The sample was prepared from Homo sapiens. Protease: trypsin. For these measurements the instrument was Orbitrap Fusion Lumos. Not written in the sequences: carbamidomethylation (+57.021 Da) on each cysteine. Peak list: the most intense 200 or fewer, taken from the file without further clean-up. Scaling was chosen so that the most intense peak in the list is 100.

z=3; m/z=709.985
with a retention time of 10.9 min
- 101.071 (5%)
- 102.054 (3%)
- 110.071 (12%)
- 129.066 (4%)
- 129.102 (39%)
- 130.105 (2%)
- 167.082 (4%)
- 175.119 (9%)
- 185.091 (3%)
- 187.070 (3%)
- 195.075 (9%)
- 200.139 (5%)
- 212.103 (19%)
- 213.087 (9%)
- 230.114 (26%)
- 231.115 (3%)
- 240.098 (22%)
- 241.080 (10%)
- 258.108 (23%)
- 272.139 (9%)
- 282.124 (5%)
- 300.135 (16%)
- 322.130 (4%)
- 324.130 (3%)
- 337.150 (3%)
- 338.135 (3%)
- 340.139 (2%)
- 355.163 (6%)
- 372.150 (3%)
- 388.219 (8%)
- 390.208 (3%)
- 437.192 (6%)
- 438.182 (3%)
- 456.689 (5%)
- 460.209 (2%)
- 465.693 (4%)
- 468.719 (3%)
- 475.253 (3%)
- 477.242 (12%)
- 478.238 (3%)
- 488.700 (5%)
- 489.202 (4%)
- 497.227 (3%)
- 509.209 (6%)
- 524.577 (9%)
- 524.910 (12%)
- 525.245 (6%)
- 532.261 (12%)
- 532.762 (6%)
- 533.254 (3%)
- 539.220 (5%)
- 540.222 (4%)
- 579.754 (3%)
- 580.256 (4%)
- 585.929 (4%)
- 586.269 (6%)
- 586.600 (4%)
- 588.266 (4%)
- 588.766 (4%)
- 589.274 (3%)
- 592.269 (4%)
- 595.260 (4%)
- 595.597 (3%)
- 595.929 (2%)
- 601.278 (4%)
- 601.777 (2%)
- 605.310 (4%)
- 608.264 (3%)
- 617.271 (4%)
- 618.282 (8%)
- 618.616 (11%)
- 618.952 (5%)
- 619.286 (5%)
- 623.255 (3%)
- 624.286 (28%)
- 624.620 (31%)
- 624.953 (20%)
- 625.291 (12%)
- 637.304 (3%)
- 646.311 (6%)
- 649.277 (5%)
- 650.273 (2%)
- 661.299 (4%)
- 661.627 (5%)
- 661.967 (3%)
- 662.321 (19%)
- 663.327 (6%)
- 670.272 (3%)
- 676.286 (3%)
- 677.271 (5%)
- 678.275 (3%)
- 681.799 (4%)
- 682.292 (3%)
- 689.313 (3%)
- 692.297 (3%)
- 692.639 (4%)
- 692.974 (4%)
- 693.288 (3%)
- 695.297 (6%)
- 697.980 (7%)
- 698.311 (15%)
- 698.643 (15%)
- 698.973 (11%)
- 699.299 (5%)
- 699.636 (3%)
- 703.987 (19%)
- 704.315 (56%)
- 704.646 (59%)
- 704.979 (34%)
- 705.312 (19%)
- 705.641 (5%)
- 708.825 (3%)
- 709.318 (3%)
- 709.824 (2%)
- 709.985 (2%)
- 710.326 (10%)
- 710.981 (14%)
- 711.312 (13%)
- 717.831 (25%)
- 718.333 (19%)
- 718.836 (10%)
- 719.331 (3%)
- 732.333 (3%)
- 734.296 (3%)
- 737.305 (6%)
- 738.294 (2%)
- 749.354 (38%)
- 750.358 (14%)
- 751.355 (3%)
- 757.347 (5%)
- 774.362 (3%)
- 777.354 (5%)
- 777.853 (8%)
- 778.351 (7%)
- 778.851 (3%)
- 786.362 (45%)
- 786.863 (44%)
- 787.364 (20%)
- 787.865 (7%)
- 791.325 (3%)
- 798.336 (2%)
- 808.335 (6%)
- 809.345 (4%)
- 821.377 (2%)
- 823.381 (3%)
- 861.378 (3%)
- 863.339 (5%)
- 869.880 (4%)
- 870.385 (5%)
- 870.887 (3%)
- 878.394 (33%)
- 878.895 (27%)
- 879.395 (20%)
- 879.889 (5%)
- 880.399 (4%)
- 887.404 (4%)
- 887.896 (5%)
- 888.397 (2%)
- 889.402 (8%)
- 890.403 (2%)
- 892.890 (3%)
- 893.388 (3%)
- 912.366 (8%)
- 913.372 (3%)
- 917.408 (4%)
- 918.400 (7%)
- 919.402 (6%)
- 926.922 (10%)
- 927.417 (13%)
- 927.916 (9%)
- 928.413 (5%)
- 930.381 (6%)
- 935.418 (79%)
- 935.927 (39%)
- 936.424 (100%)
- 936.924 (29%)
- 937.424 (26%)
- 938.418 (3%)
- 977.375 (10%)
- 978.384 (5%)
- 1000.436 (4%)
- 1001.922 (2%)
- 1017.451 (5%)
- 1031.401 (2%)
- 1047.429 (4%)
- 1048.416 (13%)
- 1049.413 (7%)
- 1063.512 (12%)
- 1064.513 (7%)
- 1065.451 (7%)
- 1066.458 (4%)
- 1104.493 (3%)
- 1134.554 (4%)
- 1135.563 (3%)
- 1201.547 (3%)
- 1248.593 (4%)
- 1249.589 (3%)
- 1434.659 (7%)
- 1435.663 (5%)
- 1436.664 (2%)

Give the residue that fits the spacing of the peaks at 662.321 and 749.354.
The step is 87.033; serine (S) has residue mass 87.032 and matches it.

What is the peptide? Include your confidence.
1. QEPW(ox)HGENAKGESGQSTNR (good)

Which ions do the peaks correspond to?
101.071: a1
102.054: Imm-E
110.071: Imm-H
175.119: y1
187.070: internal GE
200.139: internal AK
230.114: a2
231.115: a2 iso1
240.098: b2-H2O
241.080: b2-NH3
258.108: b2
272.139: y2-NH3
300.135: internal PW(ox)
324.130: internal HGE
337.150: b3-H2O
338.135: b3-NH3
340.139: internal W(ox)H
355.163: b3
372.150: internal GENA
390.208: y3
437.192: internal PW(ox)H
460.209: y4-NH3
477.242: y4
488.700: b8-H2O^2
489.202: b8-H2O^2 iso1
532.261: y10^2
532.762: y10^2 iso1
539.220: b4-H2O
617.271: b11-NH3^2
623.255: internal PW(ox)HGE
624.286: y17^3
624.620: y17^3 iso1
624.953: y17^3 iso2
625.291: y17^3 iso3
662.321: y6
663.327: y6 iso1
676.286: b5-H2O
677.271: b5-NH3
678.275: b5-NH3 iso1
689.313: y13^2
703.987: p-H2O^3
704.315: p-NH3^3
704.646: p-NH3^3 iso1
704.979: p-NH3^3 iso2
705.312: p-NH3^3 iso3
709.985: p^3
717.831: y14^2
718.333: y14^2 iso1
718.836: y14^2 iso2
732.333: y7-NH3
734.296: b6-NH3
737.305: internal PW(ox)HGEN
749.354: y7
750.358: y7 iso1
751.355: y7 iso2
777.354: y15-H2O^2
777.853: y15-NH3^2
778.351: y15-NH3^2 iso1
778.851: y15-NH3^2 iso2
786.362: y15^2
786.863: y15^2 iso1
787.364: y15^2 iso2
787.865: y15^2 iso3
861.378: y8-NH3
863.339: b7-NH3
869.880: b16^2
870.385: b16^2 iso1
870.887: b16^2 iso2
878.394: y8
879.395: y8 iso1
880.399: y8 iso2
887.404: y16^2
917.408: y9-H2O
918.400: y9-NH3
919.402: y9-NH3 iso1
926.922: y17-H2O^2
927.417: y17-NH3^2
927.916: y17-NH3^2 iso1
928.413: y17-NH3^2 iso2
935.418: y9
977.375: b8-NH3
978.384: b8-NH3 iso1
1000.436: y18^2
1047.429: b9-H2O
1048.416: b9-NH3
1049.413: b9-NH3 iso1
1063.512: y10
1064.513: y10 iso1
1065.451: b9
1066.458: b9 iso1
1134.554: y11
1135.563: y11 iso1
1248.593: y12
1249.589: y12 iso1
1434.659: y14
1435.663: y14 iso1
1436.664: y14 iso2